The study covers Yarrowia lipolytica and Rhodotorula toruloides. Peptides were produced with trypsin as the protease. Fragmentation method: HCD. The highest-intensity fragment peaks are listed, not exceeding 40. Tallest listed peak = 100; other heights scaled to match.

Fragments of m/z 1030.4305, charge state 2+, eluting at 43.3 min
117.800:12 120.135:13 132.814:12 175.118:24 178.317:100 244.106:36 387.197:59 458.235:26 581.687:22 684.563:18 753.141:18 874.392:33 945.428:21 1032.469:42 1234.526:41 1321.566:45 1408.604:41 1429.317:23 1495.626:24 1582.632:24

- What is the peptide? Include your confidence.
  GWFSSSSSSDSASNSGAAPDR
ID confidence: 0.99
Runners-up: none

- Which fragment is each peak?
  y1 = 175.12 | b2 = 244.11 | y3 = 387.20 | y4 = 458.24 | y9 = 874.39 | y10 = 945.43 | y11 = 1032.47 | y13 = 1234.53 | y14 = 1321.57 | y15 = 1408.60 | y16 = 1495.63 | y17 = 1582.63

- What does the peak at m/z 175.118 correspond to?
  Peak m/z 175.118 -> y1: the last residue (R), charge 1+.

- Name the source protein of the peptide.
  BY PROTMAP: gi|472583331|gb|EMS20974.1| cytochrome c oxidase, subunit VIb [Rhodosporidium toruloides NP11] gi|647401755|emb|CDR48110.1| RHTO0S16e01464g1_1 [Rhodosporidium toruloides] (FGENESH: predicted gene_2.267, A0A0K3C9B5, Rhodotorula toruloides), residues 2 to 22.

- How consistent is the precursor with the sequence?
  m/z calculated: 1030.4330. Resulting error: -2.5 ppm.